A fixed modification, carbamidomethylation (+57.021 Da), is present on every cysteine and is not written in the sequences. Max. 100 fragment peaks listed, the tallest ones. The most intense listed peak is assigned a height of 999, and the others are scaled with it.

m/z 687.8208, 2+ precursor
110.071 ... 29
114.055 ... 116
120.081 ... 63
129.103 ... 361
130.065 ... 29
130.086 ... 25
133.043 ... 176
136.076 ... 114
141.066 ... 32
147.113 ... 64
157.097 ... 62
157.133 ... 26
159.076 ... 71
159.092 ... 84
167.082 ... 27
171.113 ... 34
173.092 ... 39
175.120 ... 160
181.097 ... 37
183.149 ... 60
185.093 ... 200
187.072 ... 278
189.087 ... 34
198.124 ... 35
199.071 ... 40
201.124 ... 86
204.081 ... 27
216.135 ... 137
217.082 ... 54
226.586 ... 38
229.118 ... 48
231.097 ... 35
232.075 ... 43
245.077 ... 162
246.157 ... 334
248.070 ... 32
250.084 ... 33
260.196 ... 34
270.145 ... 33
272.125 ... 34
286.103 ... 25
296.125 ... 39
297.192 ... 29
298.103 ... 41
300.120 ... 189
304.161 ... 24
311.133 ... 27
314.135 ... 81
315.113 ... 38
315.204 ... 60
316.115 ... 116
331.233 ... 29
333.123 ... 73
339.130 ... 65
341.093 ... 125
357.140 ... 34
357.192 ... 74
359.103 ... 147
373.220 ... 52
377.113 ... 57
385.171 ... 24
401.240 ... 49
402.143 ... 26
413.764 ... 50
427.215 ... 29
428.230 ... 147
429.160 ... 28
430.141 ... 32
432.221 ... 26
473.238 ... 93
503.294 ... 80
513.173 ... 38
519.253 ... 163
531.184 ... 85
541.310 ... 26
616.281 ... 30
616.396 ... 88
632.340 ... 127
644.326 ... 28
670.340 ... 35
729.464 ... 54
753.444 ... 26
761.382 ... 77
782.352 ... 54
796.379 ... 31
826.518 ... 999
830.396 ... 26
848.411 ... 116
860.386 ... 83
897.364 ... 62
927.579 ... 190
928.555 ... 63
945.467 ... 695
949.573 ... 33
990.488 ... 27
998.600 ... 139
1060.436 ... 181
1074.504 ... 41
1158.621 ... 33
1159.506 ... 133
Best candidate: SKVYDW(ox)FEER
Certainty: 40%
Labelled peaks:
mz,ion
175.120,y1
304.161,y2
782.352,y5
897.364,y6
1060.436,y7
1159.506,y8
216.135,b2
315.204,b3
198.124,b2-H2O
297.192,b3-H2O
120.081,F immonium
136.076,Y immonium
159.092,W immonium

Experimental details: The analysed material came from Arabidopsis thaliana. Experimental condition: strain: Col-0; genotype: wild type; treatment: 15N metabolic labelling. The digestion used trypsin. Instrument: Orbitrap Exploris 240; fragmentation: HCD.